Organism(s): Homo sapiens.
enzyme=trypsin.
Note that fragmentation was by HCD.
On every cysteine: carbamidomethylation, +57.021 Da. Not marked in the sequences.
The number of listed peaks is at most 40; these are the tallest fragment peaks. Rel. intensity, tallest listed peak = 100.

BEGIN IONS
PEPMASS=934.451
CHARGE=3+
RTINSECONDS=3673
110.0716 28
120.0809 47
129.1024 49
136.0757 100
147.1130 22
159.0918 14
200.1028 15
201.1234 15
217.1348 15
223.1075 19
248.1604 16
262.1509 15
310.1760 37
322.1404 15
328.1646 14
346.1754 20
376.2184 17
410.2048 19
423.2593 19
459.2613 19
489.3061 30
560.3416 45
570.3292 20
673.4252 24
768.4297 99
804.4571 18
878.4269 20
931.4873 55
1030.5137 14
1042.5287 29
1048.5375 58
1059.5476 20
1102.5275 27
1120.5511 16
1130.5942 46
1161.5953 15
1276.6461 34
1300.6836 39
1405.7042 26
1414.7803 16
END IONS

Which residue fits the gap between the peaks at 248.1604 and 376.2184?
Observed difference: 128.0580. Matching residue: glutamine (Q). Residue mass: 128.0586.

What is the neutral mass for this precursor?
2800.331 Da = 3 × (m/z − 1.00728).

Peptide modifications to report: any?
The answer is yes: deamidation on N15.

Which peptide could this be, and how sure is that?
YGTISPEEGVSYLEN[Deamidated]LDEMIALQTK (confident)

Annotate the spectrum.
[(136.0757, "immonium Y"), (1048.5375, "y9"), (129.1024, "y1-18"), (560.3416, "y5"), (1276.6461, "y11"), (489.3061, "y4"), (1405.7042, "y12"), (673.4252, "y6"), (147.1130, "y1"), (804.4571, "y7"), (376.2184, "y3"), (248.1604, "y2"), (322.1404, "b3")]

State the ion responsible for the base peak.
The ion at m/z 136.0757 is immonium Y, corresponding to the immonium ion of tyrosine.

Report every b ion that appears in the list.
b3.